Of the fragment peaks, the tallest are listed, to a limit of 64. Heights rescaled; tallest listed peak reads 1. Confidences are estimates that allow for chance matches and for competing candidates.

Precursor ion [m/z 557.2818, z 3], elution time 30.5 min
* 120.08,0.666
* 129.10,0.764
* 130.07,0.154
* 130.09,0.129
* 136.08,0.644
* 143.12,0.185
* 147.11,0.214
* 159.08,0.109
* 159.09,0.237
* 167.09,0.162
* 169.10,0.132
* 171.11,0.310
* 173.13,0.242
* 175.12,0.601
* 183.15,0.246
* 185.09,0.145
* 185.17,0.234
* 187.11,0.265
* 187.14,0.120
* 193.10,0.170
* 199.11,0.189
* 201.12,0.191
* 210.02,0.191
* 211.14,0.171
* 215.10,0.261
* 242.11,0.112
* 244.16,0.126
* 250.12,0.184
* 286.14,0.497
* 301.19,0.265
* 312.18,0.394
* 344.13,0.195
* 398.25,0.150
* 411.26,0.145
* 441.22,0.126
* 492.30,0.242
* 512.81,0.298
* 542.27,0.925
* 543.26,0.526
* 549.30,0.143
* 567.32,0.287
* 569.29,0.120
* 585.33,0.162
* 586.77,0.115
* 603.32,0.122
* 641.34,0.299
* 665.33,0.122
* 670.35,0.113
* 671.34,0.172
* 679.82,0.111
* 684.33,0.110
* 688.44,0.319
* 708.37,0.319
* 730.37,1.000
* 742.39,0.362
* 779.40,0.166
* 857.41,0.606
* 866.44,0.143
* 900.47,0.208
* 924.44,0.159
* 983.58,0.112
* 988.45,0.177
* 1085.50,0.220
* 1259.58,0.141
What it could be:
1. TPIVSSPMDTVTEHR (prob. 0.99)
Modified residues: none; Elemental formula: C70H116N20O25S; Error: +5.7 ppm; Bond coverage: 13 of 14; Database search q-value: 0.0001
Fragment ions:
* 120.08,0.666 <unknown>
* 129.10,0.764 <unknown>
* 130.07,0.154 <unknown>
* 130.09,0.129 <unknown>
* 136.08,0.644 <unknown>
* 143.12,0.185 <unknown>
* 147.11,0.214 <unknown>
* 159.08,0.109 <unknown>
* 159.09,0.237 <unknown>
* 167.09,0.162 <unknown>
* 169.10,0.132 <unknown>
* 171.11,0.310 <a2>
* 173.13,0.242 <unknown>
* 175.12,0.601 <y1>
* 183.15,0.246 <unknown>
* 185.09,0.145 <unknown>
* 185.17,0.234 <unknown>
* 187.11,0.265 <unknown>
* 187.14,0.120 <unknown>
* 193.10,0.170 <unknown>
* 199.11,0.189 <b2>
* 201.12,0.191 <unknown>
* 210.02,0.191 <unknown>
* 211.14,0.171 <unknown>
* 215.10,0.261 <unknown>
* 242.11,0.112 <unknown>
* 244.16,0.126 <unknown>
* 250.12,0.184 <unknown>
* 286.14,0.497 <unknown>
* 301.19,0.265 <unknown>
* 312.18,0.394 <y2>
* 344.13,0.195 <internal PMD>
* 398.25,0.150 <unknown>
* 411.26,0.145 <b4>
* 441.22,0.126 <y3>
* 492.30,0.242 <unknown>
* 512.81,0.298 <unknown>
* 542.27,0.925 <y4>
* 543.26,0.526 <y9 2+>
* 549.30,0.143 <unknown>
* 567.32,0.287 <b6-H2O>
* 569.29,0.120 <unknown>
* 585.33,0.162 <b6>
* 586.77,0.115 <y10 2+>
* 603.32,0.122 <unknown>
* 641.34,0.299 <y5>
* 665.33,0.122 <unknown>
* 670.35,0.113 <unknown>
* 671.34,0.172 <unknown>
* 679.82,0.111 <y12 2+>
* 684.33,0.110 <unknown>
* 688.44,0.319 <unknown>
* 708.37,0.319 <unknown>
* 730.37,1.000 <unknown>
* 742.39,0.362 <y6>
* 779.40,0.166 <unknown>
* 857.41,0.606 <y7>
* 866.44,0.143 <unknown>
* 900.47,0.208 <unknown>
* 924.44,0.159 <unknown>
* 983.58,0.112 <unknown>
* 988.45,0.177 <y8>
* 1085.50,0.220 <y9>
* 1259.58,0.141 <y11>

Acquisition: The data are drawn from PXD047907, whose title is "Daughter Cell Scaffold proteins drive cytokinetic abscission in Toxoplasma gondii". Source species: Toxoplasma gondii GT1. Recorded for this sample: material: tachyzoites. The digest was prepared with trypsin. Instrument = Q Exactive.